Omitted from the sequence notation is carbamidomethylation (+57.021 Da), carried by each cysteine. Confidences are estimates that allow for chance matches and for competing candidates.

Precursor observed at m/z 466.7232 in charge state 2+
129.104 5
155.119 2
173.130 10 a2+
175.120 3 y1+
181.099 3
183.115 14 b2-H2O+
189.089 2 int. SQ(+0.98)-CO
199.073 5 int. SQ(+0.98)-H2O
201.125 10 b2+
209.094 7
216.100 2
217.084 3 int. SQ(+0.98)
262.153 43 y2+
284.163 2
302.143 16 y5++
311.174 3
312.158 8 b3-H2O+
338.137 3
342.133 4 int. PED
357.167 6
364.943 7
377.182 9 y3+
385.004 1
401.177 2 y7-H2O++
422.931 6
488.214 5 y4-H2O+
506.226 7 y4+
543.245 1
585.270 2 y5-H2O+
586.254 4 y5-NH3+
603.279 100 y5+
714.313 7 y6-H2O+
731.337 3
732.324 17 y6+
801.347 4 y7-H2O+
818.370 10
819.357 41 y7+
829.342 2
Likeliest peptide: ISQ(+0.98)PEDSR
Confidence: 99%
PTMs: deamidation on Q3
Molecular formula: C37H61N11O17
Calculated monoisotopic mass: 931.4247 Da
Error: +7.7 ppm
Intensity explained: 83%
Protein match: SUZ RNA-binding domain-containing (SZRD1, Q7Z422)
Observed mass: 931.432 Da
Order not fixed by the main ion series: none

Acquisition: Species of origin: Homo sapiens. The digest was prepared with trypsin. Which fragmentation method? HCD.